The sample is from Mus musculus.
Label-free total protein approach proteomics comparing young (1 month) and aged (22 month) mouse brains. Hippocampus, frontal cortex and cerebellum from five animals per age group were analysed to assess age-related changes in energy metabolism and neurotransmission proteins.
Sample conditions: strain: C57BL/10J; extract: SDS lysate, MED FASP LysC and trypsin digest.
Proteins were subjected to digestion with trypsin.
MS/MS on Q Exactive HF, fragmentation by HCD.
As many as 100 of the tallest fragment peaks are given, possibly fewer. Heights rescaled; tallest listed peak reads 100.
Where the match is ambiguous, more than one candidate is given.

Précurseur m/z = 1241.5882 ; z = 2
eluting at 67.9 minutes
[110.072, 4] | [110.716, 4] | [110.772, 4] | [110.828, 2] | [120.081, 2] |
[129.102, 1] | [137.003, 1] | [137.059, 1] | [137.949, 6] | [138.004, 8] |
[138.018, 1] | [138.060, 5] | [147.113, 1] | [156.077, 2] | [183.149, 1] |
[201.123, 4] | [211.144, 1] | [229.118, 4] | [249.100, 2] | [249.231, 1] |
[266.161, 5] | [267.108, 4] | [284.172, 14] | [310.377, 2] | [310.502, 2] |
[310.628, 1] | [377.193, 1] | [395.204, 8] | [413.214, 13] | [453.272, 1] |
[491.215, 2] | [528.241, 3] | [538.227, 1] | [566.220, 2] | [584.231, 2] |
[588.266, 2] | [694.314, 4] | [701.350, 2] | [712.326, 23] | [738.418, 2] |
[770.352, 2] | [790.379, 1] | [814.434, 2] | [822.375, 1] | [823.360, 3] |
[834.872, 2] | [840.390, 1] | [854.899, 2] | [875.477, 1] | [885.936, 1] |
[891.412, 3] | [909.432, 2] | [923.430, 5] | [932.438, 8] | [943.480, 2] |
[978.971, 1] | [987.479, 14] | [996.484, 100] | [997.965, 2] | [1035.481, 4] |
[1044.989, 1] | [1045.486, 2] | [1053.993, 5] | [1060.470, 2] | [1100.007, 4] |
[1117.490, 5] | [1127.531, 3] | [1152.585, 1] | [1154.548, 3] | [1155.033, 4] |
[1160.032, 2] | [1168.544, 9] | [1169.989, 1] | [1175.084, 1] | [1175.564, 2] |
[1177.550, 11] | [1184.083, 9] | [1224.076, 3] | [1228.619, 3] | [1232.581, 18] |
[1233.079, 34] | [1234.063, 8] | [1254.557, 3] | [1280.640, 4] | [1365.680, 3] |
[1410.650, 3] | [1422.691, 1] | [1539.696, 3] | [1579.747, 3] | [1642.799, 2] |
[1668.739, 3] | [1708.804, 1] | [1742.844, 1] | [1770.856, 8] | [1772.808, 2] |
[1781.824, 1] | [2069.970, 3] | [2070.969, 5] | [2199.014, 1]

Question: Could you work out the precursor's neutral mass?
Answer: 2481.162 Da, from (m/z − 1.00728) × 2.

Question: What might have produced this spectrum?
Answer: DLFDPIIEERHGGYQPSDEHK
How sure: high
Could also be: none

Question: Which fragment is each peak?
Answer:
mz,ion
996.484,y17^2
1233.079,prec-NH3^2
712.326,y6
1232.581,prec-H2O^2
987.479,y17-H2O^2
284.172,y2
413.214,y3
1184.083,y20^2
1168.544,b20^2
395.204,y3-H2O
1770.856,b15
266.161,y2-H2O
2070.969,b18 13C
1117.490,y10
1053.993,y18^2
1100.007,b19^2
267.108,internal EH
229.118,b2
201.123,a2
694.314,y6-H2O
1035.481,b18^2
110.072,immonium H
2069.970,b18
1254.557,y11
1410.650,y12
891.412,y15^2
1228.619,b10
1539.696,y13
1127.531,y19^2
1668.739,y14
823.360,y7-NH3
1365.680,b11
528.241,y4
588.266,b5
566.220,internal PSDEH
249.100,internal EH-H2O
814.434,b7
701.350,b6
491.215,b4
943.480,b8
1060.470,y9
1642.799,b14
1045.486,y18-NH3^2
770.352,y13^2
120.081,immonium F
1175.564,y20-NH3^2
834.872,y14^2
1160.032,b20-NH3^2
738.418,internal PIIEER
211.144,internal PI
183.149,internal PI-CO
840.390,y7
822.375,y7-H2O
1781.824,y15
1422.691,b12
129.102,y1-H2O
2199.014,b19
1044.989,y18-H2O^2
453.272,internal PIIE
885.936,b15^2
147.113,y1
1742.844,a15

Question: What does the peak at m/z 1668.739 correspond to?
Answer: The annotation at m/z 1668.739 is y14, which stands for the last 14 residues (EERHGGYQPSDEHK), charge 1+.

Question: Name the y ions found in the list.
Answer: y1, y2, y3, y4, y6, y7, y9, y10, y11, y12, y13, y14, y15, y17, y18, y19 and y20.

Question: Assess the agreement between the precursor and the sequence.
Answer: The calculated m/z equals 1241.5853; accordingly, the error equals +2.3 ppm.